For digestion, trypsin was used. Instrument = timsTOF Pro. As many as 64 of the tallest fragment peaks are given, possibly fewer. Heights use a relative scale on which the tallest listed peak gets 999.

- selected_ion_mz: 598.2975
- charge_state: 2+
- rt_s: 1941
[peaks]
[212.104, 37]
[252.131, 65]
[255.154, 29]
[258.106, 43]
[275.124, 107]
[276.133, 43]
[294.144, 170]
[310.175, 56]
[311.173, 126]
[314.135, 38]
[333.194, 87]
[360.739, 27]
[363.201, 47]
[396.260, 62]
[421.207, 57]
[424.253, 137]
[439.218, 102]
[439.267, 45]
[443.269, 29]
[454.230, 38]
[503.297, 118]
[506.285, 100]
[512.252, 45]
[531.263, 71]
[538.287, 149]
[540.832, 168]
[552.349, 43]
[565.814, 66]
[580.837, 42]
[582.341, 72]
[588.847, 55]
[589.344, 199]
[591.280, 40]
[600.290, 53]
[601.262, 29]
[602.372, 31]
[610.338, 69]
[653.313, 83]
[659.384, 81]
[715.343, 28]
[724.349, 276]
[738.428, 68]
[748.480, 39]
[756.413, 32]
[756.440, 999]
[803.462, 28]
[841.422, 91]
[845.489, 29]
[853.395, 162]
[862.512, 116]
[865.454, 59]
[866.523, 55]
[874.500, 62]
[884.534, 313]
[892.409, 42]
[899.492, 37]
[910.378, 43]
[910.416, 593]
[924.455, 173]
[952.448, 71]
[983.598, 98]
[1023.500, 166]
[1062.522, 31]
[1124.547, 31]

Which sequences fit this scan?
ATLGEADVEYK [99%]

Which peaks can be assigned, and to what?
y2 at 310.175, y3 at 439.218, y4 at 538.287, y5 at 653.313, y6 at 724.349, y7 at 853.395, y8 at 910.416, y9 at 1023.500, y9^2 at 512.252, y10 at 1124.547, y3-H2O at 421.207, y8-H2O at 892.409, b5-H2O at 454.230

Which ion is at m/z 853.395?
The peak at m/z 853.395 is y7: the last 7 residues (EADVEYK), charge 1+.

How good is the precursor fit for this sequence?
By calculation the m/z is 598.2957, which means an error of +3.0 ppm.